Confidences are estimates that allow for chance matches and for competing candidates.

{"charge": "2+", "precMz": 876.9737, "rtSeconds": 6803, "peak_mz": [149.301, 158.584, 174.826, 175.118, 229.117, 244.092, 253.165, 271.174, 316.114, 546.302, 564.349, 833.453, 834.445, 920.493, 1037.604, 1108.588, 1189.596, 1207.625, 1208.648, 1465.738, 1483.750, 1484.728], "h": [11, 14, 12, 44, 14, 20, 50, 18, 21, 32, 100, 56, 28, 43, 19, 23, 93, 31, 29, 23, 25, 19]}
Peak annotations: y4 = 564.349, b10 = 1189.596, y7 = 833.453, b2-NH3 = 253.165, y1 = 175.118, b7 = 920.493, b4 = 546.302, y12 = 1483.750, b12 = 1465.738, y9 = 1108.588, y2-NH3 = 271.174, int EV = 229.117
Peptide call: LRFEVFQPGDYIIR
Assignment confidence: 99%
Formula: C83H125N21O21
Calculated mass: 1751.9359 Da
Mass error: -1.7 ppm
Matched intensity: 72%
Precursor neutral mass: 1751.933 Da

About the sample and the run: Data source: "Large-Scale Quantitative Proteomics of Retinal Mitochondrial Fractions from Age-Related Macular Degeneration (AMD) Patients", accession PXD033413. Origin (species): Homo sapiens. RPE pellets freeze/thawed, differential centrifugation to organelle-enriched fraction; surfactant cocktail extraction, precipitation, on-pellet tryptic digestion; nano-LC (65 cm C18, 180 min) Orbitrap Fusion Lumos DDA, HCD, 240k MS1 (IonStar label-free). Experimental condition: material: retinal pigment epithelium, organelle-enriched fraction; clinical group: early AMD (Minnesota Grading System stage 2). Digest: trypsin. Run on Orbitrap Fusion Lumos.